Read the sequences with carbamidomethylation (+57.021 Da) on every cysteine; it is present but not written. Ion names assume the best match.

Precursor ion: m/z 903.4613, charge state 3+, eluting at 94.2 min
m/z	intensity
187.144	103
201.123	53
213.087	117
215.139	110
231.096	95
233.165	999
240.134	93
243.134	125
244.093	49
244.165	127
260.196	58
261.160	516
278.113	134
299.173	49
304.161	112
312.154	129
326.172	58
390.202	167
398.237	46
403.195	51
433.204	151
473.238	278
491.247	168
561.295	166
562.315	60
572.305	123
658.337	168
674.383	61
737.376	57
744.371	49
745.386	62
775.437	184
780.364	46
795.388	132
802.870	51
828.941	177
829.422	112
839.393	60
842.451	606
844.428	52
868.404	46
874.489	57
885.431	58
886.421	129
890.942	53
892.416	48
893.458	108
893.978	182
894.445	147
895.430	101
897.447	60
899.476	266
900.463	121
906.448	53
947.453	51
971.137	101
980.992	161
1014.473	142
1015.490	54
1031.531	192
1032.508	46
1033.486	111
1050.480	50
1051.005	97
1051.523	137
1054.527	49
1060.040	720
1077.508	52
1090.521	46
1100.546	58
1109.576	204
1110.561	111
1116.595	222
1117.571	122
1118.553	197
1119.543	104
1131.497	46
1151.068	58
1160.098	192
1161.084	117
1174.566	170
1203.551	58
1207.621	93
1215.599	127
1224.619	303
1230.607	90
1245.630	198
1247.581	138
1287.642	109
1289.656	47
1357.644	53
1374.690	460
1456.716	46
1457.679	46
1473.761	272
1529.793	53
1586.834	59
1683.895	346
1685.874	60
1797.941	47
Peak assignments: 304.161 y2 +ER, 433.204 y3 +E, 561.295 y4 +K, 674.383 y5 +L, 775.437 y6 +T, 874.489 y7 +V, 1116.595 y9 +NQ, 1245.630 y10 +E, 1374.690 y11 +E, 1473.761 y12 +V, 737.376 y12 2+, 1586.834 y13 +L, 1683.895 y14 +P, 842.451 y14 2+, 1797.941 y15 +N, 899.476 y15 2+, 980.992 y16 2+ +Y, 1031.531 y17 2+ +T, 1060.040 y18 2+ +G, 1109.576 y19 2+ +V, 1160.098 y20 2+ +T, 1224.619 y21 2+ +E, 261.160 b2 +FI, 390.202 b3 +E, 491.247 b4 +T, 1357.644 y11-NH3, 1456.716 y12-NH3, 890.942 y15-NH3 2+, 1051.523 y18-NH3 2+, 1100.546 y19-H2O 2+, 1151.068 y20-H2O 2+, 1215.599 y21-H2O 2+, 473.238 b4-H2O, 572.305 b5-H2O, 233.165 a2, 897.447 precursor-H2O 3+, 187.144 internal-TL-CO, 201.123 internal-TV, 213.087 internal-ET-H2O, 215.139 internal-TL, 231.096 internal-ET, 243.134 internal-IE, 244.093 internal-EN, 278.113 internal-YN
Possible identities:
* FIETVGTYNPLVEENQVTLKEER (confidence 99%)
Molecular formula: C120H190N30O41 | Calculated mass: 2707.3705 Da | Matched intensity: 64% | Neutral mass: 2707.362 Da | Stretches of unproven order: F1-I2, N15-Q16, E22-R23

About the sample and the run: Proteolytic enzyme: trypsin.